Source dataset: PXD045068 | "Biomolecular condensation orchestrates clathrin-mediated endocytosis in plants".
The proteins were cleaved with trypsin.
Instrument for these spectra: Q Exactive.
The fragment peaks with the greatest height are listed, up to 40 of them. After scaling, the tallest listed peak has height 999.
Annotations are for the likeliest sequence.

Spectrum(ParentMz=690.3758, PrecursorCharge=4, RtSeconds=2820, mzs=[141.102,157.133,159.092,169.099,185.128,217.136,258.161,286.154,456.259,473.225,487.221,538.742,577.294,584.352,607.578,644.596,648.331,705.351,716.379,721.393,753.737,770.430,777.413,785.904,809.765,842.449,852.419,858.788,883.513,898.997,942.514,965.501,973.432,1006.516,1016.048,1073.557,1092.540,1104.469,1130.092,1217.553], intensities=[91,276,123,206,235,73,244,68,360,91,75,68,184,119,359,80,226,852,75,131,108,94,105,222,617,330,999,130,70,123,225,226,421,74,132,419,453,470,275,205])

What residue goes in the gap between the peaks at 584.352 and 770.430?
The observed gap, 186.078, agrees with the residue mass of tryptophan (W), 186.079.

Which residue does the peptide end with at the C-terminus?
Arginine (R)

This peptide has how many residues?
Peptide length = 24 residues.

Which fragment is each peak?
456.259,y4
584.352,y5
770.430,y6
883.513,y7
721.393,y12(2+)
785.904,y13(2+)
842.449,y14(2+)
898.997,y15(2+)
942.514,y16(2+)
1016.048,y17(2+)
1073.557,y18(2+)
1130.092,y19(2+)
753.737,y19(3+)
777.413,y20(3+)
809.765,y21(3+)
607.578,y21(4+)
858.788,y22(3+)
185.128,b2
157.133,a2
159.092,W immonium

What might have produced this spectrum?
  ALFPAIDFSIIETDKDVLWKPSPR (0.99)
Another precursor seems to contribute: TWHGGFVGMMIFGASEVSR, 3+, precursor 690.33. Ions: y5 577.294, y6 648.331, y7 705.351, y8 852.419, y9 965.501, b9 973.432, b10 1104.469, b11 1217.553